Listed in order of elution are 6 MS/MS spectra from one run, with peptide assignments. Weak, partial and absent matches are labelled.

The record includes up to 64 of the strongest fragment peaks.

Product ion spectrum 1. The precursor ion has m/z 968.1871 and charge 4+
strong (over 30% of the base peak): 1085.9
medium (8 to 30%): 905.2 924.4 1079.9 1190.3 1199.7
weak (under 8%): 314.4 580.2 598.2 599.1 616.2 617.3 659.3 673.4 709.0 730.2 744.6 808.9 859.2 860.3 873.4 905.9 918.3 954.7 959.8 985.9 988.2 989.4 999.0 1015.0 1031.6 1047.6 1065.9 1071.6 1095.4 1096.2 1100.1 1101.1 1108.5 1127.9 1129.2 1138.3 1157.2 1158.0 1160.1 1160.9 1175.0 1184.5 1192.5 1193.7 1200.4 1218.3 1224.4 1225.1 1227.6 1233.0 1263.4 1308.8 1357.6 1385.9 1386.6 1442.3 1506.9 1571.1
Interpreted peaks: b6 616.2 | b6 13C 617.3 | y10(2+) 673.4 | y7 730.2 | y14(2+) 873.4 | b18(2+) or y23(3+) 905.2 | y24(3+) 924.4 | y9 988.2 | y29-NH3(3+) or y29-H2O(3+) 1079.9 | y29(3+) 1085.9 | y18(2+) 1095.4 | b11 1100.1 | b11 13C 1101.1 | y19(2+) 1160.1 | y32(3+) 1190.3 | b24(2+) 1227.6
Leading candidate: NSTPSEPDSGQGPPAEEEEGEEEAAK[TMT6plex]EEAEAQGVR
Assignment confidence: near certain
Modified residues: a TMT 6/10/11-plex tag on K26
Share of listed intensity explained: 63%
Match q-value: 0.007
Precursor neutral mass: 3868.719 Da

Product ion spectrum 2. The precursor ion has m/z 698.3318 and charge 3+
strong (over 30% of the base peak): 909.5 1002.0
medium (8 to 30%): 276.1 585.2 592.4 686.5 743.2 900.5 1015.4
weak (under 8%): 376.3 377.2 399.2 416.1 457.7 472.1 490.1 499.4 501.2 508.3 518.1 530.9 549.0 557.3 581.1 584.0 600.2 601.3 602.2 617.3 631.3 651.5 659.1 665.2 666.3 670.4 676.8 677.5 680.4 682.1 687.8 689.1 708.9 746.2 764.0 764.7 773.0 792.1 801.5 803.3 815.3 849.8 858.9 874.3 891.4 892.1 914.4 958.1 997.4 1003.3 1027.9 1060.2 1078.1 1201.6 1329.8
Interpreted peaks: y2 276.1 | y3 377.2 | b8-H2O(2+) 499.4 | b3 501.2 | b8(2+) 508.3 | y5 549.0 | b9-H2O(2+) 592.4 | b4 600.2 | b9(2+) 601.3 | b10(2+) 665.2 | y7-H2O 746.2 | b13(2+) 801.5 | b6 815.3 | b14-H2O(2+) 849.8 | b14(2+) 858.9 | y8-H2O 874.3 | y8 892.1 | b15-H2O(2+) 900.5 | b15(2+) 909.5 | b7 914.4 | b8-H2O 997.4 | b8 1015.4 | b9 1201.6
Leading candidate: [TMT6plex]-GVDVSQVTWQSQGDTPC[Carbamidomethyl]
Assignment confidence: very likely
Modified residues: a TMT 6/10/11-plex tag on the N-terminus and carbamidomethylation on C17
Share of listed intensity explained: 46%
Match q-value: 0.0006
Precursor neutral mass: 2091.974 Da

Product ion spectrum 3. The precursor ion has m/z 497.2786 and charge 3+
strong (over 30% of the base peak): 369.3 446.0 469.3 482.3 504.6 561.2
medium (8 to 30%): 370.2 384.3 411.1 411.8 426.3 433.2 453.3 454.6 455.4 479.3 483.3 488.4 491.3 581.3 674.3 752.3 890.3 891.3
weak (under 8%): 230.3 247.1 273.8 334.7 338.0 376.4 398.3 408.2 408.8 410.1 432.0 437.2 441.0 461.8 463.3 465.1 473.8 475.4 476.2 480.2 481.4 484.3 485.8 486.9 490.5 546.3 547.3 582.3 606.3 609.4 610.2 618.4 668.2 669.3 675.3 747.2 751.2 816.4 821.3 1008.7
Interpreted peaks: y6(2+) 334.7 | y3 369.3 | y3 13C 370.2 | y7(2+) 408.2 | b5(2+) 411.1 | b6-H2O(2+) 446.0 | b6(2+) 454.6 | b2 475.4 | y4 482.3 | precursor-H2O(3+) 491.3 | b7(2+) 504.6 | b3 546.3 | b3 13C 547.3 | b8(2+) 561.2 | y5 581.3 | b9(2+) 609.4 | y6 668.2 | b4 674.3 | b4 13C 675.3 | b5 821.3
Leading candidate: [TMT6plex]-NMAQFSVLPPR as its M+1 isotope
Assignment confidence: near certain
Modified residues: a TMT 6/10/11-plex tag on the N-terminus
Share of listed intensity explained: 55%
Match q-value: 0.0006
Precursor neutral mass: 1488.814 Da (M+1 peak)

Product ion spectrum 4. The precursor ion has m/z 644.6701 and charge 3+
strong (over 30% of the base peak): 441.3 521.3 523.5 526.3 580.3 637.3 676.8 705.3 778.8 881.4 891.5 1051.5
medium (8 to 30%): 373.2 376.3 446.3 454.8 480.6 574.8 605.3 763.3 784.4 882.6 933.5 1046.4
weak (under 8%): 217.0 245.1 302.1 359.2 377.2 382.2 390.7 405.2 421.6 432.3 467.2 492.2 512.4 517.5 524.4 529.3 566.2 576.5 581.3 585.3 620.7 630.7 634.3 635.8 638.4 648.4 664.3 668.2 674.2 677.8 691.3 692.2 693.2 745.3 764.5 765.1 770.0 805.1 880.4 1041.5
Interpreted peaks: y1-NH3 359.2 | y1 376.3 | y1 13C 377.2 | y6(2+) 441.3 | b6(2+) 446.3 | b2 492.2 | y7(2+) 521.3 | b7(2+) 526.3 | b8(2+) 574.8 | y3 580.3 | y3 13C 581.3 | y8(2+) 585.3 | b3 605.3 | y4 637.3 | y4 13C 638.4 | b9(2+) 648.4 | b10(2+) 676.8 | b11(2+) 705.3 | b5 763.3 | b5 13C 764.5 | b12(2+) 778.8 | y5 784.4 | y6 881.4 | y6 13C 882.6 | b6 891.5 | y7 1041.5 | b7 1051.5
Leading candidate: [TMT6plex]-MMLSAQC[Carbamidomethyl]PFGGFK[TMT6plex]
Assignment confidence: near certain
Modified residues: a TMT 6/10/11-plex tag on the N-terminus, carbamidomethylation on C7 and a TMT 6/10/11-plex tag on K13
Share of listed intensity explained: 79%
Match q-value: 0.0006
Precursor neutral mass: 1930.988 Da

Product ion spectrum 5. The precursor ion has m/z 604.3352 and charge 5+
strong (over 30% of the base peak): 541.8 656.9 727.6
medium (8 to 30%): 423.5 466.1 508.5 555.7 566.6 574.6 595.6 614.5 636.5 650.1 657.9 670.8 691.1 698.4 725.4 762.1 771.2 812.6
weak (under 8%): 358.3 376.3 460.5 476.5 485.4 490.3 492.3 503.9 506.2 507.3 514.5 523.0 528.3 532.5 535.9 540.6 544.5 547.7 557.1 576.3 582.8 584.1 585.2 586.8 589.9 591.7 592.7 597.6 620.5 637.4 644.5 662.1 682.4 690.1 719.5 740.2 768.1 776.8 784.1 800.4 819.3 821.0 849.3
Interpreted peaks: y9(2+) 423.5 | y4 492.3 | b8(2+) 670.8
Leading candidate: [TMT6plex]-LK[TMT6plex]PEQLGDISVGNVLEPGAGAVM[Oxidation]AR, carrying a sodium ion in place of a proton (+21.982 Da) at an undetermined site
Assignment confidence: long shot
Precursor neutral mass: 3016.640 Da

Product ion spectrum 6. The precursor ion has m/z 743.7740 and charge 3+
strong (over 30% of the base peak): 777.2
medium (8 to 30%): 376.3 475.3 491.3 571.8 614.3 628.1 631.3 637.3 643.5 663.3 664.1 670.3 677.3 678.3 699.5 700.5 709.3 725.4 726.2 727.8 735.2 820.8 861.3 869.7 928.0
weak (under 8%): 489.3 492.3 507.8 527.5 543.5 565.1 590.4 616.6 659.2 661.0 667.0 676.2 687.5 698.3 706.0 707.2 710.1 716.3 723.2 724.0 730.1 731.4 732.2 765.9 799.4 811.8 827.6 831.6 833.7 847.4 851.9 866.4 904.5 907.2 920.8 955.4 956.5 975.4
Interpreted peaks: y1 376.3 | y2 491.3 | y2 13C 492.3 | b3 527.5 | b11(2+) 571.8 | y3 590.4 | b12(2+) 628.1 | y11(2+) or b5-H2O 637.3 | b13(2+) 663.3 | y4 677.3 | y4 13C 678.3 | b14(2+) 727.8 | b15(2+) 777.2 | b16(2+) 820.8 | y6 904.5 | b18(2+) 928.0
Leading candidate: [TMT6plex]-AILGAGLMGAGIAQVSVDK[TMT6plex]
Assignment confidence: very likely
Modified residues: a TMT 6/10/11-plex tag on the N-terminus and a TMT 6/10/11-plex tag on K19
Share of listed intensity explained: 43%
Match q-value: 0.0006
Precursor neutral mass: 2228.300 Da

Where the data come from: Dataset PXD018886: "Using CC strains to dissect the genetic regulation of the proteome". The sample was obtained from Mus musculus. Liver proteomes from male and female mice of 58 Collaborative Cross inbred strains were profiled to study genetic and sex regulation of protein abundance and map protein QTLs. Samples were multiplexed in twelve TMT11plex sets with a pooled reference channel, each fractionated before LC-MS/MS. The digesting enzyme was trypsin. Setup: Orbitrap Fusion Lumos, CID. Fragments were measured at unit resolution, so match them within 0.5 m/z.